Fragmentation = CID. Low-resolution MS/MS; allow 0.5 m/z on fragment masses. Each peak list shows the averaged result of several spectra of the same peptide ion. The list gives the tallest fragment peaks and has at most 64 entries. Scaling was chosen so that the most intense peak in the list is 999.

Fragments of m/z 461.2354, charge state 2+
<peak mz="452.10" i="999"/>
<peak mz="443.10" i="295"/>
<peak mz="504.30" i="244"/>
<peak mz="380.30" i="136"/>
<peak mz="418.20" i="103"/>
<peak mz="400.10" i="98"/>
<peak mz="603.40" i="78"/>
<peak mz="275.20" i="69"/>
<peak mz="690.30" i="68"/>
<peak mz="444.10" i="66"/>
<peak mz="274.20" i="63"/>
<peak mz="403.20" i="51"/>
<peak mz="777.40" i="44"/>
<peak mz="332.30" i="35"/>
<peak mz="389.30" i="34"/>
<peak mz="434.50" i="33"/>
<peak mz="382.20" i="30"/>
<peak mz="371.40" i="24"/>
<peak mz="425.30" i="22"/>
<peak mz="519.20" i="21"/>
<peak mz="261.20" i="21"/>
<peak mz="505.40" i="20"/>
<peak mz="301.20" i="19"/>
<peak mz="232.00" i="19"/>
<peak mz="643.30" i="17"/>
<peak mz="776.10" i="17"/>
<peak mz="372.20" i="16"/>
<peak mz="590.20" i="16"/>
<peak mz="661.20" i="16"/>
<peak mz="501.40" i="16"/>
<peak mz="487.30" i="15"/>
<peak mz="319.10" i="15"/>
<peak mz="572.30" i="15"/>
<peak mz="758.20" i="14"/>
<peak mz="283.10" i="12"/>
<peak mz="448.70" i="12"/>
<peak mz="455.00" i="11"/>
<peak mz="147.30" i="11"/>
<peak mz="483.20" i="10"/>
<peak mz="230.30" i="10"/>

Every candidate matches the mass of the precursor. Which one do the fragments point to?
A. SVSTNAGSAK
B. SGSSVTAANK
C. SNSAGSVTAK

B = SGSSVTAANK.

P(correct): 99%
Explained peaks:
- y2, 261.20
- y3, 332.30
- y8-H2O++, 380.30
- y8++, 389.30
- b5-H2O, 400.10
- y4, 403.20
- b5, 418.20
- parent-H2O++, 452.10
- y5, 504.30
- y5 M+1, 505.40
- b6, 519.20
- y6, 603.40
- y7, 690.30
- y8, 777.40